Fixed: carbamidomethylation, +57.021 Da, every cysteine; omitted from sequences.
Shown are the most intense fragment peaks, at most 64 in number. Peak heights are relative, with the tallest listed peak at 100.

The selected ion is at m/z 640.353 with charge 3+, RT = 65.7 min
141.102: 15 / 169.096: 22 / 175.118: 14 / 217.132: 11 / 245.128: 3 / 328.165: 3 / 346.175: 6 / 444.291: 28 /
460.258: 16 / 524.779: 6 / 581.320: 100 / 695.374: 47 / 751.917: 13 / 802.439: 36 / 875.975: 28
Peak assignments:
- a2, 141.10
- b2, 169.10
- y1, 175.12
- internal PF-CO, 217.13
- internal PF, 245.13
- internal PFT-H2O, 328.17
- internal PFT, 346.18
- y4, 444.29
- y8++, 460.26
- y9++, 524.78
- y10++, 581.32
- y12++, 695.37
- y13++, 751.92
- y14++, 802.44
- y15++, 875.98
Shortlist:
#1 APFTILDLEGRFDVVAR, probability 99%
Calculated mass: 1918.0312 Da

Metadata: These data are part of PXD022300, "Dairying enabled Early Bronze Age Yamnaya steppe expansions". Experimental condition: organism: Homo sapiens; material: dental calculus (ancient). The peptides result from digestion with trypsin. Instrument of acquisition: Q Exactive HF.